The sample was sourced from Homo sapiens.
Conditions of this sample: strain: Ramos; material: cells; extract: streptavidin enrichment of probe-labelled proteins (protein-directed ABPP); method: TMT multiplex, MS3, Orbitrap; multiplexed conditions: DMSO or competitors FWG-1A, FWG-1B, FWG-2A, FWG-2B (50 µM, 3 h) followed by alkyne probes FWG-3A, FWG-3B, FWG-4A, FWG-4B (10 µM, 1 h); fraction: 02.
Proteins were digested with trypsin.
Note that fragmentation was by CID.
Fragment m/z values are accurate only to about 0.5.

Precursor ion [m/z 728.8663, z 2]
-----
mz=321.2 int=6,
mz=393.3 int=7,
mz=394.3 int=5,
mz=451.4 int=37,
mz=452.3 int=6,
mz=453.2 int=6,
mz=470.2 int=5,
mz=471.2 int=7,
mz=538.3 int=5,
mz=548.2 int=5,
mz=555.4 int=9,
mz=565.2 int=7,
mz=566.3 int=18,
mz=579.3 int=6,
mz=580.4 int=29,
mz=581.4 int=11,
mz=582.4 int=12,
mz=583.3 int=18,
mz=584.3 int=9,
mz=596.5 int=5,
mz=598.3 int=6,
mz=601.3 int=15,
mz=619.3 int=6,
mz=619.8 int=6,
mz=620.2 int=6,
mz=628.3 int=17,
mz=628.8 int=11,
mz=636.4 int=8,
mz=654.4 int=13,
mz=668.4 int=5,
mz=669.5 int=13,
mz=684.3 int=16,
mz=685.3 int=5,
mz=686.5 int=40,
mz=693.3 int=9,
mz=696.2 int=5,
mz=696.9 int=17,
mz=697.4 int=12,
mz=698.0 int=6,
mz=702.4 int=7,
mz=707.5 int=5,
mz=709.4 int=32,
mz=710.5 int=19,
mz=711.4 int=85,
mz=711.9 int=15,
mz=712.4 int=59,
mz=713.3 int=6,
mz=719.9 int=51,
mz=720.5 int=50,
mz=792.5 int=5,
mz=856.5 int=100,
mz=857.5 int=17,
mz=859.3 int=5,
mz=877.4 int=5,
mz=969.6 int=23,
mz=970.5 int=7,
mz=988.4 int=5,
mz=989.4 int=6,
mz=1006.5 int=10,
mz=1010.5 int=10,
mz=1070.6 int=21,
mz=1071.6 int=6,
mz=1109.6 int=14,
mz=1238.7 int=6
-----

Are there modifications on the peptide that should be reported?
Yes. To report: oxidation on M7 and a TMTpro tag on K10.

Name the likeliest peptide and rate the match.
SNGQTIM(ox)EEK(tmtpro) - 99%

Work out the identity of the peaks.
856.5 is y4, 719.9 is p-H2O++, 451.4 is y1, 709.4 is y3, 580.4 is y2, 969.6 is y5, 1070.6 is y6, 710.5 is y3 isotope, 583.3 is b6-H2O, 857.5 is y4 isotope, 628.3 is y8++, 601.3 is b6, 581.4 is y2 isotope, 1006.5 is b9, 970.5 is y5 isotope, 471.2 is b5-NH3, 989.4 is b9-NH3, 1071.6 is y6 isotope, 1238.7 is y8-NH3, 452.3 is y1 isotope, 859.3 is b8-H2O, 877.4 is b8, 988.4 is b9-H2O, 470.2 is b5-H2O